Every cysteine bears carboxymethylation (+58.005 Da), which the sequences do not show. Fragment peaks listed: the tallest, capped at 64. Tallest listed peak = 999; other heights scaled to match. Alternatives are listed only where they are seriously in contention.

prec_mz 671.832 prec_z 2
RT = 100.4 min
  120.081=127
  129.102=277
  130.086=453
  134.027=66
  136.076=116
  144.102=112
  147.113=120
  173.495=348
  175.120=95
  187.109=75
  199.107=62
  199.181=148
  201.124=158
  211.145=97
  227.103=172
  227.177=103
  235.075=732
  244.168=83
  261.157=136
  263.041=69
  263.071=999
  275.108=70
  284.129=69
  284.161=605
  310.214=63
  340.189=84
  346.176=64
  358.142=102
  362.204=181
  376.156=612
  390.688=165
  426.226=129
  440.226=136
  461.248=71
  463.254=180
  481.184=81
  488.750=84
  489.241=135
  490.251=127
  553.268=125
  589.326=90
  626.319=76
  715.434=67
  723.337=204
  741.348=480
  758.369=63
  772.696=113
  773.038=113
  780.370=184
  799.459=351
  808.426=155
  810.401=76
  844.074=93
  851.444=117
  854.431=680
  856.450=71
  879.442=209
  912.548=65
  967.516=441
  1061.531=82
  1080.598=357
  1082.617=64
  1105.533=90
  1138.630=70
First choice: TCLLIS[Formyl]YTTNK
Probability correct: 90%
Chemical formula: C58H95N13O21S
Explained intensity: 56%
From protein: Cell division control protein 42 homolog (CDC42, P60953)
Organism: Homo sapiens
Fragment ions: 129.102 = y1-H2O, 130.086 = y1-NH3, 136.076 = Imm-Y, 147.113 = y1, 199.181 = int LL-CO, 227.177 = int LL, 235.075 = a2, 261.157 = y2, 263.071 = b2, 275.108 = int CL, 358.142 = b3-H2O, 362.204 = y3, 376.156 = b3, 461.248 = a4, 463.254 = y4, 489.241 = b4, 626.319 = y5, 723.337 = y6-H2O, 741.348 = y6, 854.431 = y7, 967.516 = y8, 1080.598 = y9

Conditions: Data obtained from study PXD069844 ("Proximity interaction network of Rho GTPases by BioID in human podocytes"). Species: Homo sapiens. Doxycycline-induced BirA-Rho GTPase, 50 uM biotin 16 h, RIPA lysis, streptavidin pulldown, gel stacking band, trypsin digestion, nanoLC 3 h gradient, Orbitrap Fusion HCD, Mascot search. Conditions of this sample: material: immortalized podocytes, streptavidin pulldown; treatment: BioID bait Cdc42; genotype: wild type. Protein digestion was performed with trypsin. Instrument of acquisition: Orbitrap Fusion.